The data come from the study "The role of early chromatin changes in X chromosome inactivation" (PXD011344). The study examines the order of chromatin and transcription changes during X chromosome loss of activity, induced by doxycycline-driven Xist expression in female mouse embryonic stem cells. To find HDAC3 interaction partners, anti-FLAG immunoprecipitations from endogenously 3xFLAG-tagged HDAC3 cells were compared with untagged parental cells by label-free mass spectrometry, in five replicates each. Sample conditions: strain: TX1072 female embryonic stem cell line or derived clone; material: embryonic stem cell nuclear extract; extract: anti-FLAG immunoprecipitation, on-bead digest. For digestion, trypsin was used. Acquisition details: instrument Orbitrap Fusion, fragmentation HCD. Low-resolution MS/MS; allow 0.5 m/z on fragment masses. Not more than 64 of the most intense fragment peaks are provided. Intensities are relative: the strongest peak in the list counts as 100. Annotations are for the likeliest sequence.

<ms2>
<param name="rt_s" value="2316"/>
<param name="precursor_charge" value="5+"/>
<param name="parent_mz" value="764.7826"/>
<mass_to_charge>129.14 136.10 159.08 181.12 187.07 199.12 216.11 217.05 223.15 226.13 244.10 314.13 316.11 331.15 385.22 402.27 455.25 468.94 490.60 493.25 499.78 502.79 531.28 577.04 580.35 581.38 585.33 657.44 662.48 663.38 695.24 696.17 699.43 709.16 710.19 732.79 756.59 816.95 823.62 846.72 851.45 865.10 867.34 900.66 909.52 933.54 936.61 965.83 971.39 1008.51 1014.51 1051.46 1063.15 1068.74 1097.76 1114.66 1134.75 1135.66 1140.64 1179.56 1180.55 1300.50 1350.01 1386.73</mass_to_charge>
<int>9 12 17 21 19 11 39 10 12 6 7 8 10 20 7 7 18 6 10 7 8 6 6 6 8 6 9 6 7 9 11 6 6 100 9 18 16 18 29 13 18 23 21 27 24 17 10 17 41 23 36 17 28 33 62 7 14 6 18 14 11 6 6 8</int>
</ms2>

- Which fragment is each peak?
  y4 (580.35), y5 (709.16), y7 (936.61), y7^2 (468.94), y8 (1051.46), y9 (1179.56), y14^2 (865.10), y16^3 (662.48), y21^2 (1300.50), y21^3 (867.34), y22^2 (1350.01), y23^3 (933.54), y24^3 (971.39), y28^3 (1140.64), b2 (216.11), b3 (331.15), b4 (402.27), b5 (531.28), b8^2 (455.25), y1-18 (129.14), b2-17 (199.12), b3-17 (314.13), b4-17 (385.22), b8 or b16-18^2 (909.52), immonium Y (136.10), y5 13C (710.19), y9 13C (1180.55)

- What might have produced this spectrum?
  SQDAESYQNVVELKEDKKPQNPIQDNLENYRK - 99%

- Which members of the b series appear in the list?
  b2, b3, b4, b5 and b8.

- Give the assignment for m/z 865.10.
  m/z 865.10 represents y14^2, namely the last 14 residues (PQNPIQDNLENYRK), charge 2+.

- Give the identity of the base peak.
  Ion: y5. m/z: 709.16. Corresponds to the last 5 residues (ENYRK), charge 1+.

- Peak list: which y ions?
  y4, y5, y7, y8, y9, y14, y16, y21, y22, y23, y24 and y28.